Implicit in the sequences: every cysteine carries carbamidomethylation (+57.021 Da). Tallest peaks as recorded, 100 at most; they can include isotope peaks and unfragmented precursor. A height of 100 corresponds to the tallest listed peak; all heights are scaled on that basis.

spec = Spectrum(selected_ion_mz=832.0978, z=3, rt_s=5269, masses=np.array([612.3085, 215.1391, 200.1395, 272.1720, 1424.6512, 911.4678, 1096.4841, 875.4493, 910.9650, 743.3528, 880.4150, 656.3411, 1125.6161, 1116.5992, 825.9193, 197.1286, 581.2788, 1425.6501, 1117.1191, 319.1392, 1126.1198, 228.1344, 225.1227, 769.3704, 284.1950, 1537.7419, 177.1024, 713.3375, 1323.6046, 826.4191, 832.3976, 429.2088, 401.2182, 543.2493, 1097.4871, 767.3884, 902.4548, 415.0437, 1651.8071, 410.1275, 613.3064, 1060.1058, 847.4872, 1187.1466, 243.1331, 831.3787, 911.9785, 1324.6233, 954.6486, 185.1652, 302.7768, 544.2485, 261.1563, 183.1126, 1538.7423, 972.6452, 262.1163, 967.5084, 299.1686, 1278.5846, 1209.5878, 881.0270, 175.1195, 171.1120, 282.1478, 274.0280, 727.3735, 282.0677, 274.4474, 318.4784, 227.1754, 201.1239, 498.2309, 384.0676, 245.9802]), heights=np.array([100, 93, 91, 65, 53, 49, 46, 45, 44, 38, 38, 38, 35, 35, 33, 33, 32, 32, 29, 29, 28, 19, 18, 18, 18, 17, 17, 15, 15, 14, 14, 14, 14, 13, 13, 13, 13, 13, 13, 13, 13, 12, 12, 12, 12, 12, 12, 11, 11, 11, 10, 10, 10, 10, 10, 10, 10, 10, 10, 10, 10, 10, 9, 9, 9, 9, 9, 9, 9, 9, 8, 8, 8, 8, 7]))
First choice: EIGFNLAVLLTNLSEHMPNEPR
Confidence in the match: high, 99%
PTMs: none
Formula: C110H176N30O34S
Precursor mass error: +1.2 ppm
Share of listed intensity explained: 70%
Cleavages seen: 16 of 21
Annotation: 612.3085 [y5+] | 215.1391 [a2+] | 200.1395 [int. NL-CO] | 272.1720 [y2+] | 1424.6512 [y12+] | 911.4678 [y16++ M+1] | 1096.4841 [y9+] | 875.4493 [y15++] | 910.9650 [y16++] | 743.3528 [y6+] | 880.4150 [y7+] | 656.3411 [b6-H2O+] | 825.9193 [y14++] | 1425.6501 [y12+ M+1] | 319.1392 [int. GFN] | 228.1344 [int. NL] | 225.1227 [b2-H2O+] | 769.3704 [y13++] | 284.1950 [int. LAV] | 1537.7419 [y13+] | 1323.6046 [y11+] | 826.4191 [y14++ M+1] | 429.2088 [b4-H2O+] | 401.2182 [y3+] | 543.2493 [b5-H2O+] | 1097.4871 [y9+ M+1] | 902.4548 [y16-NH3++] | 613.3064 [y5+ M+1] | 243.1331 [b2+] | 183.1126 [int. LS-H2O] | 1538.7423 [y13+ M+1] | 262.1163 [int. FN] | 967.5084 [y17++] | 299.1686 [int. NLA] | 1209.5878 [y10+] | 175.1195 [y1+] | 171.1120 [int. IG] | 282.1478 [b3-H2O+] | 727.3735 [b7-H2O+] | 227.1754 [int. LL] | 201.1239 [int. LS] | 498.2309 [y4-NH3+]

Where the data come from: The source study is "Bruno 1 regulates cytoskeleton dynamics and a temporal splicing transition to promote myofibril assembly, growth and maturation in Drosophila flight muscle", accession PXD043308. Organism of origin: Drosophila melanogaster. The study examines how the CELF family RNA-binding protein Bruno 1 (Bru1) controls myofibril assembly, growth and maturation and a developmental splicing transition in Drosophila indirect flight muscle. Whole-proteome label-free mass spectrometry compared control (w1118) and bru1 mutant (bru1M2) flight muscle at 72 h after puparium formation and in 1-day adults, with 4 biological replicates per genotype, alongside mRNA-Seq. Sample conditions: material: flight muscle. Peptides were generated by digestion with trypsin. Fragment spectra were generated by HCD and measured on Q Exactive HF.